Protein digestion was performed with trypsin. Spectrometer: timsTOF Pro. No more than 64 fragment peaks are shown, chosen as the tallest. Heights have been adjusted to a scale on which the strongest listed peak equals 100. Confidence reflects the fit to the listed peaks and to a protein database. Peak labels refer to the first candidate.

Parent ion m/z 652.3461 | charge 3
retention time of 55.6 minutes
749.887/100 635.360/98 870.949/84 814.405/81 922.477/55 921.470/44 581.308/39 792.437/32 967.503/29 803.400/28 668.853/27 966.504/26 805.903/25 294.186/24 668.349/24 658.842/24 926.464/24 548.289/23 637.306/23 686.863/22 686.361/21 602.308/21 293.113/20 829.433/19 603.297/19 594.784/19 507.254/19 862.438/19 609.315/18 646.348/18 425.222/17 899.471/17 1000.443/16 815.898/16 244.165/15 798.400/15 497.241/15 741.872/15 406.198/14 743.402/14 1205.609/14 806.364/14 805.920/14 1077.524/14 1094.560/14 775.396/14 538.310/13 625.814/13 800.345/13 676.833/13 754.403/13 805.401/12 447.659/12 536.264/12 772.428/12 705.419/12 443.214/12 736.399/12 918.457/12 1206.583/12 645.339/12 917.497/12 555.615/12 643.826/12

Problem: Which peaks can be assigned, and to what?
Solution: 293.113 (internal-EY), 294.186 (y2), 406.198 (internal-LEY), 425.222 (y3), 538.310 (y4), 602.308 (b5-H2O), 603.297 (y10-NH3++), 635.360 (y5), 646.348 (parent-H2O+++), 668.349 (y11++), 668.853 (y11++ isotope), 749.887 (y12++), 772.428 (y6), 805.401 (y13-H2O++), 805.903 (y13-NH3++), 814.405 (y13++), 829.433 (y7), 862.438 (y14-NH3++), 870.949 (y14++), 921.470 (y15++), 966.504 (y8), 967.503 (y8 isotope), 1077.524 (y9-NH3), 1094.560 (y9), 1205.609 (y10-NH3)

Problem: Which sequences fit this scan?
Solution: LTLEYLQQHGHPIMFK
Confidence in the match: 0.99

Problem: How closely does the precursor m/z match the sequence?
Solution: The deviation from the calculated m/z of 652.3451 is +1.5 ppm.

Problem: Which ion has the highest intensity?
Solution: The signal at m/z 749.887 corresponds to y12++, namely the last 12 residues (YLQQHGHPIMFK), charge 2+.

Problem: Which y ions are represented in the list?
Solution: y2, y3, y4, y5, y6, y7, y8, y9, y11, y12, y13, y14 and y15.